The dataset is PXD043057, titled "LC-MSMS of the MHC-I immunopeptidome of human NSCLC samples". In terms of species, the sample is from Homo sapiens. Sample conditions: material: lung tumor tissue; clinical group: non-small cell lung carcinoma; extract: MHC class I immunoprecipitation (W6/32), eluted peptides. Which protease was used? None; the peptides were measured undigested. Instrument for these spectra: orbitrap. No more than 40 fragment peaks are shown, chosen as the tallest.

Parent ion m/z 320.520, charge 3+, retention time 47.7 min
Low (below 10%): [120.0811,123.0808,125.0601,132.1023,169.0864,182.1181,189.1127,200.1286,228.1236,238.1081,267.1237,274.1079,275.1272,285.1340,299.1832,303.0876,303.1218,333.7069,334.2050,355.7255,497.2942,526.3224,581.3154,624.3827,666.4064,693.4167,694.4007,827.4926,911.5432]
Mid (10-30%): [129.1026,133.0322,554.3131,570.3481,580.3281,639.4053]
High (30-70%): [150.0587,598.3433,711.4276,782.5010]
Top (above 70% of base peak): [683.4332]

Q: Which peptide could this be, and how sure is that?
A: RPRSTLVM (confident)

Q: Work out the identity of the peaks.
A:
683.4332	a6
598.3433	b5
711.4276	b6
150.0587	y1
570.3481	a5
580.3281	b5-H2O
581.3154	b5-NH3
694.4007	b6-NH3
497.2942	b4
693.4167	b6-H2O

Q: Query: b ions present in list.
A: b4, b5 and b6.